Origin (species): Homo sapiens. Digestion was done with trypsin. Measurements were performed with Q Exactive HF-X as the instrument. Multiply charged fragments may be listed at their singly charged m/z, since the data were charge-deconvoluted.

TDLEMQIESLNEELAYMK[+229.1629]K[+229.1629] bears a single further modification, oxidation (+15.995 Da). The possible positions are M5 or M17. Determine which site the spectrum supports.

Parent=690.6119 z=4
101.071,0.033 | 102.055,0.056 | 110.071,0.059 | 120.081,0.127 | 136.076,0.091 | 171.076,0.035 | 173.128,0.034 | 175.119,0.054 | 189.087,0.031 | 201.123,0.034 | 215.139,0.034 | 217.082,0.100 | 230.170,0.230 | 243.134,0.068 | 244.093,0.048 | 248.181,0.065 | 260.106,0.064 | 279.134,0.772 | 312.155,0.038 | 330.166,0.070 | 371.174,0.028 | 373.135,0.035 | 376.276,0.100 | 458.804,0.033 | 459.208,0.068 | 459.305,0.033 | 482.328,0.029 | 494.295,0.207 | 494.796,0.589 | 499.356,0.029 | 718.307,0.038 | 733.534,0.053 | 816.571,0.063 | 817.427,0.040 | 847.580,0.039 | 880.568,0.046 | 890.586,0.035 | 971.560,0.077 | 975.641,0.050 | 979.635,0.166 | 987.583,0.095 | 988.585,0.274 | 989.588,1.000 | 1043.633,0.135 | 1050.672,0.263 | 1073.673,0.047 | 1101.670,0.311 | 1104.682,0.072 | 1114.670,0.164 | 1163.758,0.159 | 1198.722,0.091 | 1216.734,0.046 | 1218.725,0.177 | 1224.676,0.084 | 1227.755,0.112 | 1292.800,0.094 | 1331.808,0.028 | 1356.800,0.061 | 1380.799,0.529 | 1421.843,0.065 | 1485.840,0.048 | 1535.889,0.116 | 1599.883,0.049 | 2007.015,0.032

M17 is the modified position, so the peptide reads TDLEMQIESLNEELAYM[+15.9949]K[+229.1629]K[+229.1629]. What is seen for y4+ at 1043.633, y5+ at 1114.670 and y6+ at 1227.755 fits M17 and does not fit M5.

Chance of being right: 99%
Matched peaks: immonium Q (101.07); immonium E (102.06); immonium Y (136.08); a2+ (189.09); b2+ (217.08); cleaved tag (230.17); b3-H2O+ (312.16); b3+ (330.17); y1+ (376.28); b4+ (459.21); b6+ (718.31); y2+ (733.53); y3-CH4SO+ (816.57); y3+ (880.57); y4-CH4SO+ (979.64); y4+ (1043.63); y5-CH4SO+ (1050.67); y5+ (1114.67); y6-CH4SO+ (1163.76); y6+ (1227.76); y7-CH4SO+ (1292.80); y7+ (1356.80); y8-CH4SO+ (1421.84); y8+ (1485.84); y9-CH4SO+ (1535.89); y9+ (1599.88)